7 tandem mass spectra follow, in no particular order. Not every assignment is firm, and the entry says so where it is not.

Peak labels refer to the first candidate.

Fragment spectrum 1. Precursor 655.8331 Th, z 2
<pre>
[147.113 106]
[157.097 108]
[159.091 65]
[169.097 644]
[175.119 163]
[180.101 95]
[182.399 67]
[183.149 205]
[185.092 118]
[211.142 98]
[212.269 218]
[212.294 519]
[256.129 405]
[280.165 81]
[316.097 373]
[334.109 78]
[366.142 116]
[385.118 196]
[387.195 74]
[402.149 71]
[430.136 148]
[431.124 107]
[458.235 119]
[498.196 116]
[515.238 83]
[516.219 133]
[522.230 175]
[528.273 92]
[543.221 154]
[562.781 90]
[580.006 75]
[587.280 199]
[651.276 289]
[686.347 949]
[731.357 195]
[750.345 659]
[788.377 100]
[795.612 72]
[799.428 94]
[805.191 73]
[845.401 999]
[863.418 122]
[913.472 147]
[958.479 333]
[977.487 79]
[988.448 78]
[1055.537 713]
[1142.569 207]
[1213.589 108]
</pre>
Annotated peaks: 147.113 (y1) | 731.357 (y6) | 788.377 (y7) | 845.401 (y8) | 958.479 (y9) | 1055.537 (y10) | 528.273 (y10++) | 1142.569 (y11) | 169.097 (b2) | 256.129 (b3) | 562.781 (y11-H2O++)
Top hit: PASPIGGPTQEEK 0.99
Precursor mass error: +0.2 ppm
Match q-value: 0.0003

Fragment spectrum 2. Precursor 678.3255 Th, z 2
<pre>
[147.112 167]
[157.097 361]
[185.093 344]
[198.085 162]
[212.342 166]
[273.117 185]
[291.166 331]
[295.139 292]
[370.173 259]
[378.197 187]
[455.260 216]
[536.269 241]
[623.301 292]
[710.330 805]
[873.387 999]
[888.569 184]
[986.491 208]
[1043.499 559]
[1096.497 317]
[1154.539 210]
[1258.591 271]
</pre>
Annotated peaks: 147.112 (y1) | 291.166 (y3) | 378.197 (y4) | 536.269 (y6) | 623.301 (y7) | 710.330 (y8) | 873.387 (y9) | 986.491 (y10) | 1043.499 (y11) | 1258.591 (y13) | 185.093 (b2) | 370.173 (b4) | 1154.539 (y12-NH3) | 295.139 (b3-H2O) | 157.097 (a2) | 273.117 (int. SQG)
Top hit: PSQGLYSSSASSGK 0.99
Precursor mass error: -0.0 ppm
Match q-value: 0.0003

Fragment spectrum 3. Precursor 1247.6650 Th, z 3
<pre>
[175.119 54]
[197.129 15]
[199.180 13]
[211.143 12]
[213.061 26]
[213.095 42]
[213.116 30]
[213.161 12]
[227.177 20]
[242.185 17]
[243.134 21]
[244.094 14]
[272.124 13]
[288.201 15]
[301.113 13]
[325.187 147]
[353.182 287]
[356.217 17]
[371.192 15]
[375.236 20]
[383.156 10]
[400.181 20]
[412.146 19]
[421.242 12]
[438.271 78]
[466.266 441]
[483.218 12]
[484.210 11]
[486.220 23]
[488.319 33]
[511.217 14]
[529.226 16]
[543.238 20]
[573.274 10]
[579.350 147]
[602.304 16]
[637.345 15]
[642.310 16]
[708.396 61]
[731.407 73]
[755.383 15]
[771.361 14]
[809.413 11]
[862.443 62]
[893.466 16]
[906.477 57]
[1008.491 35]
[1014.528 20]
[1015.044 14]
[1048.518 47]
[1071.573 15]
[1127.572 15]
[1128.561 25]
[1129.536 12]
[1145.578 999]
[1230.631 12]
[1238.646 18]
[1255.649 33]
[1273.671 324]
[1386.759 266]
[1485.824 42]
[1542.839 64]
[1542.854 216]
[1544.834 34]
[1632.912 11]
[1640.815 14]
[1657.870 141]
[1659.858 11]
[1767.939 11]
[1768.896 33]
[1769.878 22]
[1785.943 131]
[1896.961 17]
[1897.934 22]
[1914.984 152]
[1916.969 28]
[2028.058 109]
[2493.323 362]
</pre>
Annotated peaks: 175.119 (y1) | 288.201 (y2) | 375.236 (y3) | 488.319 (y4) | 731.407 (y7) | 862.443 (y8) | 1048.518 (y9) | 1145.578 (y10) | 1273.671 (y11) | 637.345 (y11++) | 1386.759 (y12) | 243.134 (b2) | 1127.572 (y10-H2O) | 1128.561 (y10-NH3) | 1255.649 (y11-H2O) | 244.094 (int. GGE) | 301.113 (int. QDG) | 353.182 (int. LEQ-H2O) | 356.217 (int. LLE) | 371.192 (int. LEQ) | 486.220 (int. LEQD) | 529.226 (int. PWMGG)
Top hit: EIFGISRGIDKQGALLLEQDGIIKPWMGGEISLR picked at isotope +1 0.30 / EIFGISRGIDKQGALLLEQ[+0.9840]DGIIKPWMGGEISLR 0.30 / EIFGISRGIDKQ[+0.9840]GALLLEQDGIIKPWMGGEISLR 0.25
A deamidated peptide is hard to tell from a heavier isotope of the unmodified one.

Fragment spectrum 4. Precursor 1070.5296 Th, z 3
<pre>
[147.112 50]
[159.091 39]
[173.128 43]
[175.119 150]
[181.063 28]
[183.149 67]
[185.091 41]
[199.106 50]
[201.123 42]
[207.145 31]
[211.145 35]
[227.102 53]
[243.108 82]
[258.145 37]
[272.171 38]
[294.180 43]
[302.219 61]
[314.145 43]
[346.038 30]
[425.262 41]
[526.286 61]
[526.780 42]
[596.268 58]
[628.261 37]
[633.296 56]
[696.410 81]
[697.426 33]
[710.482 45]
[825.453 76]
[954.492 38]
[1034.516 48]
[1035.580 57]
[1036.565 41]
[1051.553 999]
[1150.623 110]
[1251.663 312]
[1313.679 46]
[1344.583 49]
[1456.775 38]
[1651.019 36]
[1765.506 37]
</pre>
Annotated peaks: 175.119 (y1) | 425.262 (y3) | 696.410 (y6) | 825.453 (y7) | 954.492 (y8) | 1051.553 (y9) | 526.286 (y9++) | 1150.623 (y10) | 1251.663 (y11) | 1034.516 (y9-NH3) | 173.128 (int. VT-CO) | 183.149 (int. PI-CO) | 185.091 (int. SP) | 199.106 (int. PE-CO) | 201.123 (int. VT) | 211.145 (int. PI) | 227.102 (int. PE) | 243.108 (int. GAN) | 258.145 (int. GVT)
Top hit: LGCEDSPIFICPALTGANGVTVPEEGLTLHR 0.90
Precursor mass error: -7.1 ppm
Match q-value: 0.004

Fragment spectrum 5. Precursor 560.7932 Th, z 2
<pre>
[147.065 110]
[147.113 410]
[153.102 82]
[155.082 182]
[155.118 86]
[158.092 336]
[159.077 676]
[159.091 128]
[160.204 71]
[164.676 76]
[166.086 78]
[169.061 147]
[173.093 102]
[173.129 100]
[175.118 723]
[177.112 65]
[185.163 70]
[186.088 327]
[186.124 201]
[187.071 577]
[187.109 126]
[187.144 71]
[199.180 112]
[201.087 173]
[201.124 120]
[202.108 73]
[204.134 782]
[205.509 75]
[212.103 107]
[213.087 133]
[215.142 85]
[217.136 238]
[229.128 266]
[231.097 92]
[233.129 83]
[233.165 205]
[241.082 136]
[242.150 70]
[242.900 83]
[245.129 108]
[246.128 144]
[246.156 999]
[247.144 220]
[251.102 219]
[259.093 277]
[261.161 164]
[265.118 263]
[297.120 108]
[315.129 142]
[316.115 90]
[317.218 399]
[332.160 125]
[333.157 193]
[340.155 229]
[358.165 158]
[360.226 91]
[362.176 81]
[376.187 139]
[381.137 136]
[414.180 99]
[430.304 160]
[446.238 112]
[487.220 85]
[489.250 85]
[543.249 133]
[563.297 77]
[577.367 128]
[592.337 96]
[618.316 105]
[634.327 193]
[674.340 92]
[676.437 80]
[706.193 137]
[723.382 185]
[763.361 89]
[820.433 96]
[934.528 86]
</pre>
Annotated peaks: 147.113 (y1) | 204.134 (y2) | 317.218 (y3) | 430.304 (y4) | 577.367 (y5) | 676.437 (y6) | 934.528 (y8) | 187.071 (b2) | 316.115 (b3) | 186.124 (y2-H2O) | 187.109 (y2-NH3) | 169.061 (b2-H2O) | 159.077 (a2) | 360.226 (int. VFL) | 376.187 (int. EVF)
Top hit: GEEEVFLIGK 0.90
Precursor mass error: -8.3 ppm
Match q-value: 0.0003

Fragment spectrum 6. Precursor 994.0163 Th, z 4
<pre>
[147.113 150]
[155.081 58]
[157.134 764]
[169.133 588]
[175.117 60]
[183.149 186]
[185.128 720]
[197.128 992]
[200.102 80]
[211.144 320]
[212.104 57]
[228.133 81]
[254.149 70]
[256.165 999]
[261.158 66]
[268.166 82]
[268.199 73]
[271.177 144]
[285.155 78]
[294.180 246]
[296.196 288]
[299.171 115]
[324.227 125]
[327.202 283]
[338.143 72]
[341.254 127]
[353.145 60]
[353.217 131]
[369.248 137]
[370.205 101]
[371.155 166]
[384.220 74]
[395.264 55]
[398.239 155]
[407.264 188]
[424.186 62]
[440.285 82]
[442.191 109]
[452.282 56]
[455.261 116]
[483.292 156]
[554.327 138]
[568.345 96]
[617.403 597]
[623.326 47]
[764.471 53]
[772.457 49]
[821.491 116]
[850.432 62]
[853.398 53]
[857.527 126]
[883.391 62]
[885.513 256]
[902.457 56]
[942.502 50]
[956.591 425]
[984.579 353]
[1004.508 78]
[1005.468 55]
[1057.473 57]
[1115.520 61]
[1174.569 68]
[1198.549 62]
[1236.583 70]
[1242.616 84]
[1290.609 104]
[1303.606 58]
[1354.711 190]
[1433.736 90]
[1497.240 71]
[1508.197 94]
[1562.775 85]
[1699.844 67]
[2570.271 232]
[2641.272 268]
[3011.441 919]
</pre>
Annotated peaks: 147.113 (y1) | 294.180 (y2) | 407.264 (y3) | 617.403 (y5) | 821.491 (y7) | 1433.736 (y12) | 1562.775 (y13) | 1699.844 (y14) | 850.432 (y14++) | 2570.271 (y22) | 2641.272 (y23) | 3011.441 (y27) | 185.128 (b2) | 256.165 (b3) | 369.248 (b4) | 440.285 (b5) | 568.345 (b7) | 764.471 (b9) | 1497.240 (y27-H2O++) | 157.134 (a2) | 341.254 (a4) | 155.081 (int. PG) | 169.133 (int. VP-CO) | 183.149 (int. PI-CO) | 197.128 (int. VP) | 200.102 (int. AAG) | 211.144 (int. PI) | 228.133 (int. AGV) | 254.149 (int. GVP) | 261.158 (int. IF) | 296.196 (int. VPV) | 299.171 (int. AAGV) | 324.227 (int. PII) | 327.202 (int. AIAA) | 338.143 (int. AHE) | 353.217 (int. GVPV) | 371.155 (int. PGTD) | 395.264 (int. VPVV) | 442.191 (int. PGTDA)
Top hit: AIAIAAGVPVVPGTDAPITSLHEAHEFSNTYGFPIIFK with a sodium ion in place of a proton (+21.982 Da); the site is not settled 0.40

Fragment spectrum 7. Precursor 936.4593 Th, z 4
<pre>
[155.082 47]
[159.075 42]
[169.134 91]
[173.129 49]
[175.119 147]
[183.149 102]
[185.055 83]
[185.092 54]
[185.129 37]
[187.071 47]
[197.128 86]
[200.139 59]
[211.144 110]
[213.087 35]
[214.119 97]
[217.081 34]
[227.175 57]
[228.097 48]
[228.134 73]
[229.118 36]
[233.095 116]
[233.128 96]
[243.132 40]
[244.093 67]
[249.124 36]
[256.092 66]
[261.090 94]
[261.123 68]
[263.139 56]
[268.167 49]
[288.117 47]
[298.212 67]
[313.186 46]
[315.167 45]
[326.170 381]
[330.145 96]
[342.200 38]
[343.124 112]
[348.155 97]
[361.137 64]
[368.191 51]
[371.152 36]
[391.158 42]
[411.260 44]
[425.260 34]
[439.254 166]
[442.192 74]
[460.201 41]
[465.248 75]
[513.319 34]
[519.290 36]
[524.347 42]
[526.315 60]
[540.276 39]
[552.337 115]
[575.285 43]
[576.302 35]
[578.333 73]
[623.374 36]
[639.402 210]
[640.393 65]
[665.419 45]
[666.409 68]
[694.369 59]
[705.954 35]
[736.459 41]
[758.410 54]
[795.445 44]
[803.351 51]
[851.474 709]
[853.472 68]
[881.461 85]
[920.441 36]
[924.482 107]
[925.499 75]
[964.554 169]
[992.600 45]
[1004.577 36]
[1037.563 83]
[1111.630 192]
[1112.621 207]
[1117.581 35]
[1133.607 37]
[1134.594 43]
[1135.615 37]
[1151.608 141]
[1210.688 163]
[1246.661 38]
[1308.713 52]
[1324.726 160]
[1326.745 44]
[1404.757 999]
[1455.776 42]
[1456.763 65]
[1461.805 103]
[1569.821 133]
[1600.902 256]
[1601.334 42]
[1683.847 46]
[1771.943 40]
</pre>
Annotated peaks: 175.119 (y1) | 425.260 (y3) | 526.315 (y4) | 639.402 (y5) | 851.474 (y7) | 964.554 (y8) | 1111.630 (y9) | 1210.688 (y10) | 1324.726 (y11) | 1455.776 (y12) | 1569.821 (y13) | 361.137 (b4) | 460.201 (b5) | 185.055 (b2-H2O) | 256.092 (b3-H2O) | 343.124 (b4-H2O) | 442.192 (b5-H2O) | 268.167 (int. GLP) | 288.117 (int. TEG) | 315.167 (int. SIN) | 326.170 (int. LPD) | 330.145 (int. PYS-H2O) | 348.155 (int. PYS) | 391.158 (int. DQF) | 439.254 (int. LPDI) | 575.285 (int. PYSIN)
Top hit: DSASVVDQFFTDTEGLPYSINMNVFLPDITHLR picked at isotope +1 0.90
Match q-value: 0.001

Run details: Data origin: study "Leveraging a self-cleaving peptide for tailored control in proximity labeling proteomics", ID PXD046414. Species: Homo sapiens. The protease used was trypsin. Note that the instrument was Q Exactive HF. Fragments with a clear isotope pattern were recalculated as singly charged ions.